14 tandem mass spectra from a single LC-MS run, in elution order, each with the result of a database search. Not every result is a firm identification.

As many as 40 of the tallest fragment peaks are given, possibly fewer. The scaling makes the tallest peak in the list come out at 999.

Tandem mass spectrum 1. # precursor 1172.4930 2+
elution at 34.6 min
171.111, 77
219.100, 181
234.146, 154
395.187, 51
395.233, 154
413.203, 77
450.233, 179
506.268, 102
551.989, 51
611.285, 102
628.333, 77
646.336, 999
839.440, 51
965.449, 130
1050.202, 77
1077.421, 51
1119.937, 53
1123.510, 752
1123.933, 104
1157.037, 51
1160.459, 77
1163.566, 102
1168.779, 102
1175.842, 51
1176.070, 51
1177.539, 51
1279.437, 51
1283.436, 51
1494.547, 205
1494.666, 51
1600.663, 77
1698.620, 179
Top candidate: T(ph)PPVESVESEDEDGFPVSESK (confidence 35%); alternatively TPPVESVES(ph)EDEDGFPVSESK (confidence 35%); alternatively TPPVES(ph)VESEDEDGFPVSESK (confidence 20%)
What each peak is (first sequence):
646.336  y6
1123.510  parent-H3PO4(2+)
1494.547  b13
1698.620  b15
234.146  y2
965.449  y9
506.268  b5-H3PO4
413.203  internal PVES
628.333  y6-H2O
1600.663  b15-H3PO4

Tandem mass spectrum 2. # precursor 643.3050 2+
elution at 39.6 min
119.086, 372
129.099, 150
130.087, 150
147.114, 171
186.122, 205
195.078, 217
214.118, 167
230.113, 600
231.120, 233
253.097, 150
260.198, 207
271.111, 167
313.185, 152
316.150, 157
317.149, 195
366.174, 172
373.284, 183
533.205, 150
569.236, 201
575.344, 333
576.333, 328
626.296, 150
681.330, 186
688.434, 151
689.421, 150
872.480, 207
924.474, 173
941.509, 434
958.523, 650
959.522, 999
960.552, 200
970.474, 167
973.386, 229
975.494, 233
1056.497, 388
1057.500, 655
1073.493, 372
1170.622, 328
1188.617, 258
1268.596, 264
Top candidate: TQSS(ph)NLSDILK (confidence 80%); alternatively TQS(ph)SNLSDILK (confidence 20%)
What each peak is (first sequence):
958.523  y9-H3PO4
230.113  b2
1056.497  y9
575.344  y5
260.198  y2
317.149  b3
373.284  y3
147.114  y1
316.150  internal LSD
688.434  y6
130.087  y1-NH3

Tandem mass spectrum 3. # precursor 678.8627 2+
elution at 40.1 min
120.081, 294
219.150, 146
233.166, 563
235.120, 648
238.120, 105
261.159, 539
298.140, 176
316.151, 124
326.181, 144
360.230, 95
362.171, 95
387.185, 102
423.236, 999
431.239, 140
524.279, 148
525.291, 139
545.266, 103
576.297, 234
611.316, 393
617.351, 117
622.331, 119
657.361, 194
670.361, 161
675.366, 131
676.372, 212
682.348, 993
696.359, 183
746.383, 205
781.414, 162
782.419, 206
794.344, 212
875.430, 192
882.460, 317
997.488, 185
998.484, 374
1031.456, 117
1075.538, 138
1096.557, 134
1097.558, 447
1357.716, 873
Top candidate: IFVDTVASTPHIG (confidence 99%)
Bond coverage: 9 of 12
What each peak is:
423.236  y4
682.348  y7
235.120  internal PH
233.166  a2
261.159  b2
611.316  y6
882.460  y9
120.081  imm(F)
576.297  b5
657.361  b6-H2O
997.488  y10
298.140  internal VDT-H2O
781.414  y8
524.279  y5
326.181  y3
1096.557  y11
675.366  b6
316.151  internal VDT
387.185  internal DTVA
362.171  internal FVD
360.230  b3

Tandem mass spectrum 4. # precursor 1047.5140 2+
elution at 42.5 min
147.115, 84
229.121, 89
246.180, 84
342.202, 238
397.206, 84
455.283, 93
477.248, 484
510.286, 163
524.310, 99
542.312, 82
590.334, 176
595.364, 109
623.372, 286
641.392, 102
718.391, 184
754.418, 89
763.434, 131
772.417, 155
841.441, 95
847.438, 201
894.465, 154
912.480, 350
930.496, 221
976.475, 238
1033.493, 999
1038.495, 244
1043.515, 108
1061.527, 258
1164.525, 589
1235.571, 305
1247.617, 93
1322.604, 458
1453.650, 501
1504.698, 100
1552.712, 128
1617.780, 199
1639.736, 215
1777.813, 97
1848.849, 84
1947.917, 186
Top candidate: DLILSVMSAMGEEQIC(cam)AVK (confidence 99%)
Bond coverage: 17 of 18
What each peak is:
1033.493  y9
1164.525  y10
1453.650  y13
477.248  y4
1322.604  y12
912.480  b9-H2O
1235.571  y11
623.372  b6-H2O
1061.527  b10
1038.495  parent-H2O(2+)
342.202  b3
976.475  y8
930.496  b9
1639.736  y15
847.438  y7
1617.780  b15
1947.917  b18
718.391  y6
590.334  y5
772.417  b7
1552.712  y14
1043.515  b10-H2O
641.392  b6
1504.698  b14
524.310  b5-H2O
1777.813  b16
841.441  b8-H2O
1247.617  b12
455.283  b4
229.121  b2
754.418  b7-H2O
147.115  y1
246.180  y2
1848.849  b17
542.312  b5

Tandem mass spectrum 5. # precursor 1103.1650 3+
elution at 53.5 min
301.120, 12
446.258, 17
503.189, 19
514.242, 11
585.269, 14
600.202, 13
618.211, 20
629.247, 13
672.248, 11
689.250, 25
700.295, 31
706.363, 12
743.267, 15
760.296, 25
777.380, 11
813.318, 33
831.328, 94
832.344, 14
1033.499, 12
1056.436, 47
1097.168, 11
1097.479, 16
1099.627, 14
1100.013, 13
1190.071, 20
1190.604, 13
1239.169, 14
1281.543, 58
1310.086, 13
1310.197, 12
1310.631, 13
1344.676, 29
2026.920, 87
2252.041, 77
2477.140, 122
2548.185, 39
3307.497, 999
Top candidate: AMDGQDAAAPQPGAPPHPSS(ph)PLTQQAMELEGK (confidence 70%); alternatively AMDGQDAAAPQPGAPPHPS(ph)SPLTQQAMELEGK (confidence 20%)
What each peak is (first sequence):
2477.140  y23
831.328  b9
2026.920  y18
2252.041  y21
1281.543  b14
1056.436  b11
2548.185  y24
813.318  b9-H2O
1344.676  y12
760.296  b8
689.250  b7
618.211  b6
1190.071  y23-H3PO4(2+)
503.189  b5
446.258  y4
1097.479  parent-NH3(3+)
743.267  b8-NH3
600.202  b6-H2O
1033.499  y9
1097.168  parent-H2O(3+)
777.380  y7

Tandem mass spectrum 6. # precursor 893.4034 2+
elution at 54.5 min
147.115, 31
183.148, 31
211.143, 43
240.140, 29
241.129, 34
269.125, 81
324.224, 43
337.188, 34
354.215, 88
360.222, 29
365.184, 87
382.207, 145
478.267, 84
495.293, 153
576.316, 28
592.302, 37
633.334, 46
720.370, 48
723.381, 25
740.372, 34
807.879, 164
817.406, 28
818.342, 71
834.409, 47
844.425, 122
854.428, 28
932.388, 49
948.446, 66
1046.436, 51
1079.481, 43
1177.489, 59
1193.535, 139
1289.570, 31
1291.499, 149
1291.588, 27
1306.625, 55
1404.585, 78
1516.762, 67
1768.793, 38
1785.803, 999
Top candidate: GNPLINMNNSGS(ph)FNVK (confidence 95%)
Bond coverage: 10 of 15
What each peak is:
1785.803  parent
807.879  y14(2+)
495.293  b5
1291.499  y11
382.207  b4
1193.535  y11-H3PO4
844.425  parent-H3PO4(2+)
354.215  a4
365.184  b4-NH3
478.267  b5-NH3
269.125  b3
1404.585  y12
818.342  y7
1516.762  y14-H3PO4
948.446  y9-H3PO4
1177.489  y10
1306.625  y12-H3PO4
1046.436  y9
932.388  y8
720.370  y7-H3PO4
834.409  y8-H3PO4
633.334  y6-H3PO4
1079.481  y10-H3PO4
211.143  internal PL
592.302  b6-NH3
740.372  b7
241.129  a3
147.115  y1
183.148  internal PL-CO
360.222  y3
576.316  y5-H3PO4
854.428  b8

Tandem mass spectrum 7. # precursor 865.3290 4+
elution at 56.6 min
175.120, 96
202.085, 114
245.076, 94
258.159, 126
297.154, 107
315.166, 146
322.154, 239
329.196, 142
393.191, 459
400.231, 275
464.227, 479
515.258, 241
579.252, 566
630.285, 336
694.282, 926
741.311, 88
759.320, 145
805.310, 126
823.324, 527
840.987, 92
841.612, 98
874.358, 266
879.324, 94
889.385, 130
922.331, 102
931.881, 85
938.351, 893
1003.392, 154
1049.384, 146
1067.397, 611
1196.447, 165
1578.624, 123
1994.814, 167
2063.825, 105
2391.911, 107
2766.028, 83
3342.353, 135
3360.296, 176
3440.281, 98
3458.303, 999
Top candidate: NSIAGHGHDHDHGQDTGGS(ph)NSTEEDEDDAAM(ox)R (confidence 60%); alternatively NSIAGHGHDHDHGQDT(ph)GGSNSTEEDEDDAAM(ox)R (confidence 25%); alternatively NSIAGHGHDHDHGQDTGGSNS(ph)TEEDEDDAAM(ox)R (confidence 10%)
What each peak is (first sequence):
694.282  y6
938.351  y8
1067.397  y9
579.252  y5
823.324  y7
464.227  y4
393.191  y3
630.285  y6-CH4SO
400.231  y4-CH4SO
874.358  y8-CH4SO
515.258  y5-CH4SO
322.154  y2
1196.447  y10
1003.392  y9-CH4SO
1049.384  y9-H2O
315.166  b3
889.385  b9
805.310  y7-H2O
1578.624  b15
202.085  b2
297.154  b3-H2O
2391.911  b23
2063.825  b21-H3PO4
922.331  b26(3+)
175.120  y1
245.076  internal ED
879.324  b25(3+)
840.987  b24(3+)
931.881  b19-H3PO4(2+)

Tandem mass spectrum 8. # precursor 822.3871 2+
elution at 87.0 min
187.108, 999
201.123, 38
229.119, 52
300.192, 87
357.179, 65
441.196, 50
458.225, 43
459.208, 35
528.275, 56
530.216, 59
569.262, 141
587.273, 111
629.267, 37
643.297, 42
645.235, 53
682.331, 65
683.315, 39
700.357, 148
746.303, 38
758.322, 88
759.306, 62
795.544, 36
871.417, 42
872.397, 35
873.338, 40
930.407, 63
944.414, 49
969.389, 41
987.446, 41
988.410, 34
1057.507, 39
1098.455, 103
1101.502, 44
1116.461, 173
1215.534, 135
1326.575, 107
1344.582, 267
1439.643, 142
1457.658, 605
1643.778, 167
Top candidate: VSLDGDFLQET(ph)LAR (confidence 60%)
What each peak is:
187.108  b2
1457.658  y12
1344.582  y11
1643.778  parent
1439.643  y12-H2O
569.262  b6-H2O
587.273  b6
1326.575  y11-H2O
300.192  b3
229.119  internal LD
1057.507  y8
201.123  internal SL

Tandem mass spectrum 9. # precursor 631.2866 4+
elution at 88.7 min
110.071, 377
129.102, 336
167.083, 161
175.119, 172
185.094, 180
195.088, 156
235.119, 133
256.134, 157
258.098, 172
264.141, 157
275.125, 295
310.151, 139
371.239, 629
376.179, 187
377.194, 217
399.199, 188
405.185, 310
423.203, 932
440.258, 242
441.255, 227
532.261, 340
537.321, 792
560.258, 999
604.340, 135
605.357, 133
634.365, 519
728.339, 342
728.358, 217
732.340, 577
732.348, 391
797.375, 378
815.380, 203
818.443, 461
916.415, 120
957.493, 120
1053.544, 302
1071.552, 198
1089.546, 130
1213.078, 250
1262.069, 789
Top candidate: (ac)-AATHHPASPTGGKPSS(ph)PSPPS(ph)PVR (confidence 60%); alternatively (ac)-AATHHPASPTGGKPS(ph)SPSPPS(ph)PVR (confidence 15%); alternatively (ac)-AATHHPASPT(ph)GGKPSSPSPPS(ph)PVR (confidence 5%); alternatively (ac)-AATHHPAS(ph)PTGGKPSSPSPPS(ph)PVR (confidence 5%)
What each peak is (first sequence):
560.258  b5
423.203  b4
537.321  y5-H3PO4
371.239  y3
634.365  y6-H3PO4
818.443  y8-H3PO4
732.348  y6
797.375  b8-H2O
110.071  imm(H)
728.339  b7
532.261  a5
405.185  b4-H2O
275.125  internal HH
440.258  y4-H3PO4
815.380  b8
185.094  b2
175.119  y1
167.083  b2-H2O
310.151  internal ATH
235.119  internal HP
916.415  y8

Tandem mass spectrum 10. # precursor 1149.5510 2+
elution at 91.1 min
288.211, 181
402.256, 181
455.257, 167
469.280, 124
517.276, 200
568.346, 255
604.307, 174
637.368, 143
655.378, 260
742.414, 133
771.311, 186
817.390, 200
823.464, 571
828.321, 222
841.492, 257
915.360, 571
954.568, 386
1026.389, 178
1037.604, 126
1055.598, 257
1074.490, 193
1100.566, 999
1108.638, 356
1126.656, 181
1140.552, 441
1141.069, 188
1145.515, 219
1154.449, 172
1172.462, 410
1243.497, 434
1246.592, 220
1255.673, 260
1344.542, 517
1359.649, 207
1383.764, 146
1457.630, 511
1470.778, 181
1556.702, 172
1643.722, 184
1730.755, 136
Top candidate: AAAVAALSSVLTAEQSGS(ph)SDNLR (confidence 80%); alternatively AAAVAALSSVLTAEQSGSS(ph)DNLR (confidence 15%)
What each peak is (first sequence):
1100.566  parent-H3PO4(2+)
823.464  b10-H2O
915.360  y8
1344.542  y12
1457.630  y13
1140.552  parent-H2O(2+)
1243.497  y11
1172.462  y10
954.568  b11
1108.638  b13-H2O
655.378  b8
1255.673  b14
841.492  b10
1055.598  b12
568.346  b7
828.321  y7
1145.515  y11-H3PO4
1359.649  y13-H3PO4
817.390  y8-H3PO4
517.276  y4
1074.490  y10-H3PO4
771.311  y6
1643.722  y15
1126.656  b13
1470.778  b16
1026.389  y9-NH3
604.307  y5
1154.449  y10-H2O
1556.702  y14
455.257  b6
1383.764  b15
637.368  b8-H2O
1730.755  y16
742.414  b9
1037.604  b12-H2O

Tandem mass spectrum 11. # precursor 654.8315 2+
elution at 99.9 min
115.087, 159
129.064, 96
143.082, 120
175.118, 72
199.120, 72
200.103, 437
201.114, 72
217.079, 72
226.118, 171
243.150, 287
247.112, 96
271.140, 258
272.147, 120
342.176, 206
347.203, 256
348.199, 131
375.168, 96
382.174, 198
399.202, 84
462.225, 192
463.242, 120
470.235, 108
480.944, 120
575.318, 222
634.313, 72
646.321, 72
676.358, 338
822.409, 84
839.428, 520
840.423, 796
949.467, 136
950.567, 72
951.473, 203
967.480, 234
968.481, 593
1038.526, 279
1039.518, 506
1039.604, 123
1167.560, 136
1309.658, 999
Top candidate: AAGAAQYTIDTAR (confidence 99%)
Bond coverage: 10 of 12
What each peak is:
839.428  y7
200.103  b3
676.358  y6
1038.526  y9
271.140  b4
347.203  y3
967.480  y8
575.318  y5
342.176  b5
462.225  y4
115.087  a2
949.467  y8-H2O
143.082  b2
470.235  b6
129.064  internal AG
822.409  y7-NH3
175.118  y1
217.079  internal DT
646.321  parent-NH3(2+)

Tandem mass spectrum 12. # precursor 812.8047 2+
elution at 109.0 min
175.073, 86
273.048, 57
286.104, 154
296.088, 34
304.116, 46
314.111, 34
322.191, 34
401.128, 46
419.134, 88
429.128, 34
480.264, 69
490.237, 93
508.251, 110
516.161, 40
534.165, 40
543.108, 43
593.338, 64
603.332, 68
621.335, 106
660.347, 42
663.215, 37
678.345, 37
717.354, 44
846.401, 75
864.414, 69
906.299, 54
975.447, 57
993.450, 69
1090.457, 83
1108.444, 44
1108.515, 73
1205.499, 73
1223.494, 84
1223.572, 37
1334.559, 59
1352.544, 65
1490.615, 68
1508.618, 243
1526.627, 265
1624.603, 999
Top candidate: EGLAHLGGEEDDES(ph)S (confidence 90%); alternatively EGLAHLGGEEDDESS(ph) (confidence 10%)
Bond coverage: 7 of 14
What each peak is (first sequence):
508.251  b5
621.335  b6
490.237  b5-H2O
419.134  y4-H3PO4
175.073  y2-H3PO4
1223.494  b12
1090.457  b11-H2O
846.401  b9-H2O
1205.499  b12-H2O
864.414  b9
993.450  b10
603.332  b6-H2O
1352.544  b13
593.338  a6
1334.559  b13-H2O
273.048  y2
975.447  b10-H2O
906.299  y9-H3PO4
304.116  y3-H3PO4
717.354  b8-H2O
660.347  b7-H2O
534.165  y5-H3PO4
678.345  b7
663.215  y6-H3PO4

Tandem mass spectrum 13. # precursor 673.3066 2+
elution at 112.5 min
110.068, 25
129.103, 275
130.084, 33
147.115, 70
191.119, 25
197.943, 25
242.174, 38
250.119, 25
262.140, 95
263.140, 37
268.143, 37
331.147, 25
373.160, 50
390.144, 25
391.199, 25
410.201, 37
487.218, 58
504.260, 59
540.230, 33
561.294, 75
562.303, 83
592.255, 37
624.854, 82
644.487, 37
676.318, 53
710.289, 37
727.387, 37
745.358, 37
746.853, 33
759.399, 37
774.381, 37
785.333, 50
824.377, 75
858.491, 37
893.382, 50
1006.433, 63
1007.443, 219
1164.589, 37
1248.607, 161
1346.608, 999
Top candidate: LKNS(ph)FDGLEDK (confidence 99%)
Bond coverage: 5 of 10
What each peak is:
129.103  y1-H2O
262.140  y2
561.294  y5
147.115  y1
1006.433  y9-H3PO4
504.260  y4
676.318  y6
785.333  b6
130.084  y1-NH3

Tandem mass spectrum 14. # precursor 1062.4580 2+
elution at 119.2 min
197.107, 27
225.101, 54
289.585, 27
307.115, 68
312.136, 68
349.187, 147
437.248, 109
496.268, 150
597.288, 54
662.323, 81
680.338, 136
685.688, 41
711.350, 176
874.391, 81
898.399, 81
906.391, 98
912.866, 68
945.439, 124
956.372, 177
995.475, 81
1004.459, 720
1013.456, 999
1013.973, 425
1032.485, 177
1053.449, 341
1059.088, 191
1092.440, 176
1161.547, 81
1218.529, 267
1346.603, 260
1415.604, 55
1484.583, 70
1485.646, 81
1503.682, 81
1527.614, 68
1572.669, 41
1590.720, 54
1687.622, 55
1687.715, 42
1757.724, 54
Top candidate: VISHSSS(ph)GAGESAYNTFSSR (confidence 75%); alternatively VISHS(ph)SSGAGESAYNTFSSR (confidence 15%); alternatively VISHSS(ph)SGAGESAYNTFSSR (confidence 10%)
What each peak is (first sequence):
1013.456  parent-H3PO4(2+)
1053.449  parent-H2O(2+)
1218.529  y11
1346.603  y13
956.372  y18(2+)
1032.485  y9
711.350  y6
1092.440  b11
349.187  y3
680.338  b7-H3PO4
945.439  y8
437.248  b4
874.391  y7
912.866  y17(2+)
1527.614  b15
1415.604  y14-H3PO4
597.288  y5
1757.724  b17-H2O

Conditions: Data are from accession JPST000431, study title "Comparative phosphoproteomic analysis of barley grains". The study asks how abscisic acid signalling through protein phosphorylation changes during after-ripening, when barley seed dormancy is lost. Phosphoproteomes of embryos from barley grains were compared. The sample: organism: Hordeum vulgare; material: seed embryo; extract: phosphopeptide enrichment (HAMMOC). Proteolytic enzyme: trypsin. For these measurements the instrument was TripleTOF 5600.